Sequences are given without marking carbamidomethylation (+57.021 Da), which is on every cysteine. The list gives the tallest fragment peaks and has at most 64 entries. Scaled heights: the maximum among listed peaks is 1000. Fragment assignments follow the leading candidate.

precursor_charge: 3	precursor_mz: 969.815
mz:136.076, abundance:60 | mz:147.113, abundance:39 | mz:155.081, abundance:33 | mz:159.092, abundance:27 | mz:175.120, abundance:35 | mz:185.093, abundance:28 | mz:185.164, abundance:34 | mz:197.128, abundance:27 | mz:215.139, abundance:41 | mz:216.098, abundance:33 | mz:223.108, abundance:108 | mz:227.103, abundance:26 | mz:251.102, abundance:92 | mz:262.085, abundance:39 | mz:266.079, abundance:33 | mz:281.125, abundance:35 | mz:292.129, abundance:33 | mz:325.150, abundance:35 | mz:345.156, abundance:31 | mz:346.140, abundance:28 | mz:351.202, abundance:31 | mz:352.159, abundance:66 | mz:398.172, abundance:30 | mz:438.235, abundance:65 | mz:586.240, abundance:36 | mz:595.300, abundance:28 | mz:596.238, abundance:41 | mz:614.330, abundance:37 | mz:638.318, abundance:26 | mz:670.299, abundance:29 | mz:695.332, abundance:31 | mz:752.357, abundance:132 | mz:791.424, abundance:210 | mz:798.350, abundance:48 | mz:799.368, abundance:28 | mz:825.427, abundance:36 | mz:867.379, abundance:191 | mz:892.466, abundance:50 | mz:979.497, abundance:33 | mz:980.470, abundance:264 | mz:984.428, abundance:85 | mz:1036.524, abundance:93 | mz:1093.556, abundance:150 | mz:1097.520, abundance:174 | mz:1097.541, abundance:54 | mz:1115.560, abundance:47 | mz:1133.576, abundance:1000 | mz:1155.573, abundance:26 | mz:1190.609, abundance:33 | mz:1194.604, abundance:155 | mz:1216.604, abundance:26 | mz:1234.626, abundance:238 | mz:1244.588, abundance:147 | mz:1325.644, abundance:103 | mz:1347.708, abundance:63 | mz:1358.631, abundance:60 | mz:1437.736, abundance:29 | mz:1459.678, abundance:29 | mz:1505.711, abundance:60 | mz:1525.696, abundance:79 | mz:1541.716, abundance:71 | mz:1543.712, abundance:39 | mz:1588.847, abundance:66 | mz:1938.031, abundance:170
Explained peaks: {"175.120": "y1", "595.300": "y4", "791.424": "y6", "892.466": "y7", "979.497": "y8", "1036.524": "y9", "1133.576": "y10", "1234.626": "y11", "1347.708": "y12", "262.085": "b2", "670.299": "b6", "798.350": "b7", "984.428": "b8", "1097.520": "b9", "1244.588": "b10", "1358.631": "b11", "1459.678": "b12", "1115.560": "y10-H2O", "1216.604": "y11-H2O", "1543.712": "b13-NH3", "155.081": "PG internal", "197.128": "PV internal", "215.139": "TL internal", "216.098": "NT internal", "159.092": "imm W"}
Likeliest peptide: TCLASHQWLFNTTLTPGSTPVFCLR (confidence 99%)
PTMs: only the fixed ones
Elemental formula: C130H199N35O37S2
Backbone bonds with an ion: 17 of 24

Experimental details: The sample is from Nematostella vectensis. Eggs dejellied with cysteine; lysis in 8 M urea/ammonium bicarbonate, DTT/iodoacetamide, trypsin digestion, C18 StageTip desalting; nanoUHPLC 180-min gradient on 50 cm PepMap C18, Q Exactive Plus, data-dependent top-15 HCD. Digest: trypsin. Charge deconvolution was applied to those fragments whose charge was readable.